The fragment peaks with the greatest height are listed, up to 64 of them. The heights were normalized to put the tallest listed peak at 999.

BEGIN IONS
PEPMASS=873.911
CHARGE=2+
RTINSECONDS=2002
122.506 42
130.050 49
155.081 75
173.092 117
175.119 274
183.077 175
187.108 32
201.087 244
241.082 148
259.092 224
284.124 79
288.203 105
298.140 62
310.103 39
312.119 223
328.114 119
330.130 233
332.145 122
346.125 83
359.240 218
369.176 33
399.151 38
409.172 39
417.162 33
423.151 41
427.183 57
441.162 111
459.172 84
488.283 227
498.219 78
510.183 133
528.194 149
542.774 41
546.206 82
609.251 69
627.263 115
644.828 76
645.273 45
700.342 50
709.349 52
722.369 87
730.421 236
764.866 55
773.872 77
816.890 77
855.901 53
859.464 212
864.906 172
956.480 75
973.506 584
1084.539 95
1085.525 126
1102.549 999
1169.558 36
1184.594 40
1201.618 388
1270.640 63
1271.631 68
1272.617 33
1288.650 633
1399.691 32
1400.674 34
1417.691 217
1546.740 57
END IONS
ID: EAEESVENEK(gg)EAIR (prob. 0.99)
Modified residues: a diglycine remnant of ubiquitin on K10; Explained intensity: 86%; Backbone bonds with an ion: 12 of 13; Protein match: Inheritance of peroxisomes protein 1 (spg-20, O44735); Location: 98-111; Order not fixed by the main ion series: E1-A2
Assigned peaks: a2 173.092, y1 175.119, b2-H2O 183.077, int SV 187.108, b2 201.087, int EE-H2O 241.082, int EE 259.092, y2 288.203, b3-H2O 312.119, int EES-H2O 328.114, b3 330.130, int EES 346.125, y3 359.240, int AEES 417.162, b4-H2O 441.162, b4 459.172, y4 488.283, b5-H2O 528.194, y8-H2O++ 542.774, b5 546.206, b6-H2O 627.263, y10++ 644.828, b6 645.273, y11-H2O++ 700.342, y11++ 709.349, y5 730.421, y12-H2O++ 764.866, y12++ 773.872, y6 859.464, parent-H2O++ 864.906, y7-NH3 956.480, y7 973.506, y8-H2O 1084.539, y8-NH3 1085.525, y8 1102.549, y9-NH3 1184.594, y9 1201.618, y10-H2O 1270.640, y10-NH3 1271.631, y10 1288.650, y11-H2O 1399.691, y11-NH3 1400.674, y11 1417.691, y12 1546.740

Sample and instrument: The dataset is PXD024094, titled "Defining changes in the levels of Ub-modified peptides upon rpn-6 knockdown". The sample is from Caenorhabditis elegans. Worms lysed in urea, trypsin digested, diGly (K-ε-GG) antibody enrichment of Ub-peptides, C18 StageTip cleanup, label-free LC-MS/MS on Q Exactive Plus. The sample: material: whole worms; genotype: wild type; time: day 5 of adulthood; extract: diGly (K-ε-GG) peptide enrichment; treatment: rpn-6 RNAi. The peptides result from digestion with trypsin. How were the ions fragmented? By HCD.